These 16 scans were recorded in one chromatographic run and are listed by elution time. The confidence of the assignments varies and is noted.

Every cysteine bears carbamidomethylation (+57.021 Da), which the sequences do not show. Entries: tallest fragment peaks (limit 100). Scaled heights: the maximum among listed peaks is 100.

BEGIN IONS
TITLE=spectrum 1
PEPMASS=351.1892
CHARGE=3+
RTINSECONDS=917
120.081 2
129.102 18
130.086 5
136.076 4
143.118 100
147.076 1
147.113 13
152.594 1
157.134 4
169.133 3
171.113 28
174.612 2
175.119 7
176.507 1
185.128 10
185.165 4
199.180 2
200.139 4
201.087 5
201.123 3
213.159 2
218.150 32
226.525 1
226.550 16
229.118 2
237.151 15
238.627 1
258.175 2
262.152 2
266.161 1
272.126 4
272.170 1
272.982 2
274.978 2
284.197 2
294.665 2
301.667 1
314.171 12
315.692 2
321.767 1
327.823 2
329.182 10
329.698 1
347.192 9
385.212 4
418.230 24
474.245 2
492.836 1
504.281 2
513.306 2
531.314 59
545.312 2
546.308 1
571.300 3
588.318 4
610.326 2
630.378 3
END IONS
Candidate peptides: no confident match
Measured neutral mass: 1050.546 Da

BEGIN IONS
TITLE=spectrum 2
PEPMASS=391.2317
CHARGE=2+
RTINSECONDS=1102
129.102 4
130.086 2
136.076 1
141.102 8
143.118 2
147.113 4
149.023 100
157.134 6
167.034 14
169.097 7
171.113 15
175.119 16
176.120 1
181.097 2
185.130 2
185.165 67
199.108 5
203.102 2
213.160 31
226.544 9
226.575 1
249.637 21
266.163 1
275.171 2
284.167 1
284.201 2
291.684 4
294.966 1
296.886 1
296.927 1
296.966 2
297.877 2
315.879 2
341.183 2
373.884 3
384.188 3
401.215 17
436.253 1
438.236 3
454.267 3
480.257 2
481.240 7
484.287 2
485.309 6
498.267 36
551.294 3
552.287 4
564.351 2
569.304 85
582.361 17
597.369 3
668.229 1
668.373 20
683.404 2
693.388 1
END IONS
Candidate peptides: {"IVAPPER": "very likely, 90%"}
Chemical formula: C35H60N10O10 | Matched intensity: 61% | Bonds covered: 5 of 6 | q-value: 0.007 | Measured neutral mass: 780.449 Da
Annotation: {"141.102": "int(AP-CO)", "143.118": "int(VA-CO)", "169.097": "int(AP)", "171.113": "int(VA)", "175.119": "y1", "185.165": "a2", "213.160": "b2", "249.637": "y4++", "384.188": "y3-NH3", "401.215": "y3", "480.257": "y4-H2O", "481.240": "y4-NH3", "498.267": "y4", "551.294": "y5-H2O", "569.304": "y5", "668.373": "y6"}

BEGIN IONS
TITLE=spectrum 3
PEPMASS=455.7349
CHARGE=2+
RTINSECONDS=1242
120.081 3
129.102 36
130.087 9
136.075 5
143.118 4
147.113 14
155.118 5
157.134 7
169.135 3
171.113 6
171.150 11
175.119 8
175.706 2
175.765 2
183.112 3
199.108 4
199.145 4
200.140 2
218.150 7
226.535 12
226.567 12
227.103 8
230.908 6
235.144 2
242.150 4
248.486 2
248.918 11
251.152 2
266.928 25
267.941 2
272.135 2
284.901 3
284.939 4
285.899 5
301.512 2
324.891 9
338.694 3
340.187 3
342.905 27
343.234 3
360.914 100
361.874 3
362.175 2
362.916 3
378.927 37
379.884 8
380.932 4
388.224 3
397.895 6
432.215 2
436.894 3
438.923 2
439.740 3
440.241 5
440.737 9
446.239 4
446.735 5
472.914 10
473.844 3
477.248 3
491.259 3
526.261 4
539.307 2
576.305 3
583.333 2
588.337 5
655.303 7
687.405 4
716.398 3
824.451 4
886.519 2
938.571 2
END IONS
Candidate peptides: no peptide assigned
Measured neutral mass: 909.455 Da

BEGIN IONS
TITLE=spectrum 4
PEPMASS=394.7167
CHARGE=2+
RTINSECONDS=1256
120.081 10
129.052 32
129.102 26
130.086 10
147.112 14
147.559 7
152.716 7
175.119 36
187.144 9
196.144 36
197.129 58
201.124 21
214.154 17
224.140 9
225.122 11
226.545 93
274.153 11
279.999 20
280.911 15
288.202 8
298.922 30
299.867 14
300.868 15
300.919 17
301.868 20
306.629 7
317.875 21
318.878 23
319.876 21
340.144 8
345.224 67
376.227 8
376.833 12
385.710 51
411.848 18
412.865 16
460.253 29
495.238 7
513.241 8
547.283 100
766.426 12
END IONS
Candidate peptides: {"QLSDGLR": "very likely, 90%"}
Chemical formula: C32H57N11O12 | Matched intensity: 34% | Bonds covered: 5 of 6 | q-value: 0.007 | Measured neutral mass: 787.419 Da
Annotation: {"175.119": "y1", "214.154": "a2", "224.140": "b2-H2O", "225.122": "b2-NH3", "288.202": "y2", "345.224": "y3", "385.710": "precursor-H2O++", "460.253": "y4", "547.283": "y5"}

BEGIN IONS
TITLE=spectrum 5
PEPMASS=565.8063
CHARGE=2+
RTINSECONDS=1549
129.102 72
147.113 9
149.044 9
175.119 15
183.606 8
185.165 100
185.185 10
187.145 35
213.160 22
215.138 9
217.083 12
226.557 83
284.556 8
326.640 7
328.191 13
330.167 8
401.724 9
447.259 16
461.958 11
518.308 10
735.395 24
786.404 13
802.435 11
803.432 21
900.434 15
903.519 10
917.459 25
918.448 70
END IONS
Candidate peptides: {"LVDGGLEAQTK": "likely, 80%", "something unlisted": "long shot, 20%"}
Measured neutral mass: 1129.598 Da
Annotation: {"129.102": "y1-H2O", "147.113": "y1", "185.165": "a2", "213.160": "b2", "328.191": "b3", "447.259": "y4", "786.404": "y8-NH3", "803.432": "y8", "900.434": "y9-H2O", "918.448": "y9"}

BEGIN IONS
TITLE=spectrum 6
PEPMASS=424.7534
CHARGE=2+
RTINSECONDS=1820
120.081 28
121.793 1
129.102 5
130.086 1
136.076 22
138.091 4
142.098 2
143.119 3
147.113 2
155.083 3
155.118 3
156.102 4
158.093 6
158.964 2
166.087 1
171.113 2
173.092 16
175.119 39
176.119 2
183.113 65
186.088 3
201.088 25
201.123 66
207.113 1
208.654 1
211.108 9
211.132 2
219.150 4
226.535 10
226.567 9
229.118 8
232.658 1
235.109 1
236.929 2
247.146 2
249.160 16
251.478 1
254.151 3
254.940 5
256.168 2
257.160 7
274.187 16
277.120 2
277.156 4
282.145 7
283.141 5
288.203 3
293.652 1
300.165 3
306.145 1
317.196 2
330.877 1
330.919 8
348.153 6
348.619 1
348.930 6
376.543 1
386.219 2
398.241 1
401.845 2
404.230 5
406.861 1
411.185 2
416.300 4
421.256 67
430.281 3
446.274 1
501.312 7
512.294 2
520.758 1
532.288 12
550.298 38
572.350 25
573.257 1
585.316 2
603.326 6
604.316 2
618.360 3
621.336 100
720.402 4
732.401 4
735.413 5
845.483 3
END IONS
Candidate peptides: unidentified
Measured neutral mass: 847.492 Da

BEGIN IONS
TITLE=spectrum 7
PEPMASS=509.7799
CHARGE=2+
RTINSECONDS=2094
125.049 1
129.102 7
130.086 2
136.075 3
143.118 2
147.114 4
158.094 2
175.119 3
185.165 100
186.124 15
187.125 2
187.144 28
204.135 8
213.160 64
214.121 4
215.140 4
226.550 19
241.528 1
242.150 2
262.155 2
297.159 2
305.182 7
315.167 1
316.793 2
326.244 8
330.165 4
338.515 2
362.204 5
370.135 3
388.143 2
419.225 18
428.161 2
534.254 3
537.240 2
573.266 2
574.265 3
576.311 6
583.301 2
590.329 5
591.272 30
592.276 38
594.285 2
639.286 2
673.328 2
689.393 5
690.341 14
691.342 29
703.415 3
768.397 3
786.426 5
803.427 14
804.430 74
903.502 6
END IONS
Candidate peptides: {"TIDLSVQSR": "toss-up, 60%", "something unlisted": "toss-up, 40%"}
Measured neutral mass: 1017.545 Da
Annotation: {"158.094": "y1-NH3", "175.119": "y1", "187.144": "a2", "215.140": "b2", "262.155": "y2", "297.159": "int(SVQ-H2O)", "315.167": "int(SVQ)", "330.165": "b3", "576.311": "y5", "689.393": "y6", "786.426": "y7-H2O", "804.430": "y7"}

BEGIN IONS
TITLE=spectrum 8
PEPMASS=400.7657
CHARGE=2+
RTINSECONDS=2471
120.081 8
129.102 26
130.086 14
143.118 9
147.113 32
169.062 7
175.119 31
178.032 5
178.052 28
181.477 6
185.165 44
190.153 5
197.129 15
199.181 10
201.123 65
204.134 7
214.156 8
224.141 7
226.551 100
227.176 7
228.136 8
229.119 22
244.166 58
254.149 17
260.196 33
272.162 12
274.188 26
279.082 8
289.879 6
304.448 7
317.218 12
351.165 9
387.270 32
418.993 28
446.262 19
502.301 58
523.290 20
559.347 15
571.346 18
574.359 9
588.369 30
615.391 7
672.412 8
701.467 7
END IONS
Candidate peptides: not identified
Measured neutral mass: 799.517 Da

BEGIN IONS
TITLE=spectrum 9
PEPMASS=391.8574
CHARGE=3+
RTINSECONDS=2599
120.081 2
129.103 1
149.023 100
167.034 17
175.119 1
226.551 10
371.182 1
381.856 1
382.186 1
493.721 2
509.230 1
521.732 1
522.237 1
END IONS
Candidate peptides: no confident match
Measured neutral mass: 1172.550 Da

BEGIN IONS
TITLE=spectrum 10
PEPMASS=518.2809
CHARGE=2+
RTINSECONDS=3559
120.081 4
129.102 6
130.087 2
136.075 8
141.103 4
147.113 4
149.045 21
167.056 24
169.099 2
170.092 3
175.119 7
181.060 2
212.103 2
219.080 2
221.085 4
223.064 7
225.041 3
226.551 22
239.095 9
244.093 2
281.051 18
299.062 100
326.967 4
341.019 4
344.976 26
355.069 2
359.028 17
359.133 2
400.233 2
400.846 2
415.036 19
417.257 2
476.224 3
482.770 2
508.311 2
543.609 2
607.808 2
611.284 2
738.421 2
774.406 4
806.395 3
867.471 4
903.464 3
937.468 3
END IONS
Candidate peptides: {"APEVMLTFK": "likely, 75%", "APEIMLSFK": "long shot, 5%", "something unlisted": "long shot, 20%"}
Measured neutral mass: 1034.547 Da
Annotation under the best match: {"120.081": "imm F", "129.102": "y1-H2O", "130.087": "y1-NH3", "141.103": "a2", "147.113": "y1", "169.099": "b2", "482.770": "y8++", "508.311": "y4", "738.421": "y6", "867.471": "y7"}

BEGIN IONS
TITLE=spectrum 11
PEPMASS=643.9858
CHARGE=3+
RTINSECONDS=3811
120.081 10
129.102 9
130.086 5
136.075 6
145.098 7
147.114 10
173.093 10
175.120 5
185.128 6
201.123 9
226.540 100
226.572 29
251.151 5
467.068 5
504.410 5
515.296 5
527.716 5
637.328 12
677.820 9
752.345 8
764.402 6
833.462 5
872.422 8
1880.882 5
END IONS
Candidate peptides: unknown
Measured neutral mass: 1928.936 Da

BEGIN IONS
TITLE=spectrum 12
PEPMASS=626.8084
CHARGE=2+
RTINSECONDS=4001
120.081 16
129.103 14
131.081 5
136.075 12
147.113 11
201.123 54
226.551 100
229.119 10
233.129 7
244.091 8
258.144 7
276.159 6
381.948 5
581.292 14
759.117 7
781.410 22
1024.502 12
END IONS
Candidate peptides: {"DLNESLSAFEK": "very likely, 90%"}
Chemical formula: C54H85N13O21 | Matched intensity: 56% | Bonds covered: 5 of 10 | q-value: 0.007 | Measured neutral mass: 1251.602 Da
Annotation: {"120.081": "imm F", "129.103": "y1-H2O", "147.113": "y1", "201.123": "a2", "229.119": "b2", "244.091": "int(NE)", "258.144": "y2-H2O", "276.159": "y2", "581.292": "y5", "781.410": "y7", "1024.502": "y9"}

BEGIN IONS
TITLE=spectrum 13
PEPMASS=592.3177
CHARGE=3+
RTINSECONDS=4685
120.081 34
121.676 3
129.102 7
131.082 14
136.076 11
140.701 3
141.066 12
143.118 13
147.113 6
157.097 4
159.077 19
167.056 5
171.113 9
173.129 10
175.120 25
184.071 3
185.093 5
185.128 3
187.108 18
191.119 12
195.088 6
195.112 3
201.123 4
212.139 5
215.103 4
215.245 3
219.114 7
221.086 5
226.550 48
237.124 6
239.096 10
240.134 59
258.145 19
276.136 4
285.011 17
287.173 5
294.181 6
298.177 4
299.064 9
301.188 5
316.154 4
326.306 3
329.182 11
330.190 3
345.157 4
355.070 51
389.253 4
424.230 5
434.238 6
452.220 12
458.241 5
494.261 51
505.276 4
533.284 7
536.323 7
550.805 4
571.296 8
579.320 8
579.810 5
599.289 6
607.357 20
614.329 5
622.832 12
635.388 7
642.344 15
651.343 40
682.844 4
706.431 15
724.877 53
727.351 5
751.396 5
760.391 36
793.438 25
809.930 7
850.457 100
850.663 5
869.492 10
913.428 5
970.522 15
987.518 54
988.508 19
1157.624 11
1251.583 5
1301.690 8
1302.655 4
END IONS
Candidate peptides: no reliable match
Measured neutral mass: 1773.931 Da

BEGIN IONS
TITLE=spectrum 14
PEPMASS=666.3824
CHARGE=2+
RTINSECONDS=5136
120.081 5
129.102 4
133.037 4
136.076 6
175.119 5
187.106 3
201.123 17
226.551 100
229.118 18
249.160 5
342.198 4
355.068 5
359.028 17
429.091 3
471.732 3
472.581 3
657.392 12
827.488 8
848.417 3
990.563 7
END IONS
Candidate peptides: {"DILYGLPVSLNK": "very likely, 90%"}
Chemical formula: C62H102N14O18 | Matched intensity: 33% | Bonds covered: 4 of 11 | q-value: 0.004 | Measured neutral mass: 1330.750 Da
Annotation: {"129.102": "y1-H2O", "136.076": "imm Y", "201.123": "a2", "229.118": "b2", "342.198": "b3", "657.392": "y6", "827.488": "y8", "990.563": "y9"}

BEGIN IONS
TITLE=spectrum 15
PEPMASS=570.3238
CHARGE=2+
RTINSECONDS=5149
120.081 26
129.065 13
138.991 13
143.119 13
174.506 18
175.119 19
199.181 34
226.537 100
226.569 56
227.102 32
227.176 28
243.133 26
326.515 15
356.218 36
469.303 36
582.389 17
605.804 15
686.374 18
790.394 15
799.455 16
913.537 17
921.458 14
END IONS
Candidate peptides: no reliable match
Measured neutral mass: 1138.633 Da

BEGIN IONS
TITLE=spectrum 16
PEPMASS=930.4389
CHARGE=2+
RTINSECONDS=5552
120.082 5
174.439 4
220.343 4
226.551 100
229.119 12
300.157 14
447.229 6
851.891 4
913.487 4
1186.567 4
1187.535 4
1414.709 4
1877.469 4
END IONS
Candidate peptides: {"DIAFVEYIDEGSATMAK": "toss-up, 60%", "something unlisted": "toss-up, 40%"}
Measured neutral mass: 1858.863 Da
Annotation: {"120.082": "imm F", "229.119": "b2", "300.157": "b3", "447.229": "b4"}

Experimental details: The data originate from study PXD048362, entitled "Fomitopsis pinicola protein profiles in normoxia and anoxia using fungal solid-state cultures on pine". The sample originates from Fomitopsis pinicola. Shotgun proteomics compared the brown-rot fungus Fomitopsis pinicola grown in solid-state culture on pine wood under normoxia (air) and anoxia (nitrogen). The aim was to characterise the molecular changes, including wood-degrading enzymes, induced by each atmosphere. Enzymatic digestion was performed using trypsin. Source instrument: Orbitrap Exploris 480.